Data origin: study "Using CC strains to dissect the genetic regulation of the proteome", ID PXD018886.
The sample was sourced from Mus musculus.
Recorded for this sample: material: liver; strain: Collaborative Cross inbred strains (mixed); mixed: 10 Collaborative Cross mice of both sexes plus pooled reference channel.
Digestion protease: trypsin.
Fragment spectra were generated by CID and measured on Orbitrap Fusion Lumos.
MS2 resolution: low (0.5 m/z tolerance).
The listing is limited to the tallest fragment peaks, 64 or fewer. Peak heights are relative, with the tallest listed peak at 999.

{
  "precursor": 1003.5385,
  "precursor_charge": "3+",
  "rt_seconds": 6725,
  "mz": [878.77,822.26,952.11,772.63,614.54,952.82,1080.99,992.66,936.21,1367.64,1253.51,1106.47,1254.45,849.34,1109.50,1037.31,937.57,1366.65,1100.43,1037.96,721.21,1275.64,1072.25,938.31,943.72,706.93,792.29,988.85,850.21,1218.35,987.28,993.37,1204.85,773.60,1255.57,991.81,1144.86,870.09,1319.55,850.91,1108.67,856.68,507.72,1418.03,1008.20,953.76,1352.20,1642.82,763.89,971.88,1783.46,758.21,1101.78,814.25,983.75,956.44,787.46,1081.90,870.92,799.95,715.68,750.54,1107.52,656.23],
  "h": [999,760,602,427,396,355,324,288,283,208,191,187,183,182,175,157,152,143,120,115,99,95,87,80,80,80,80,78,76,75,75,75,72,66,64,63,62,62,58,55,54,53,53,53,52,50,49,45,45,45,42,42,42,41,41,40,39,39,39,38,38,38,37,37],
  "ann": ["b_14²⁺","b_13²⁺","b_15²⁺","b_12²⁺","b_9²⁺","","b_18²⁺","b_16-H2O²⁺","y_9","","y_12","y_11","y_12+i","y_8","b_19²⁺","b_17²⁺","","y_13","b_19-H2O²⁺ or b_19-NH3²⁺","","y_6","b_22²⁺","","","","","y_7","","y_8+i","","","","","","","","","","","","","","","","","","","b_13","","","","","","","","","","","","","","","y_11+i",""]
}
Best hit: (tmt)-LRGETVQVDTTNVLFVASGAFNGLDR
ID confidence: 99%
PTMs: a TMT 6/10/11-plex tag on the N-terminus; Precursor error: +0.2 ppm; Bond coverage: 10 of 25; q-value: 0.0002; Protein match: ATP-dependent clpX-like chaperone, mitochondrial (Clpx, Q9JHS4); Position in protein: 404-429; Species: Mus musculus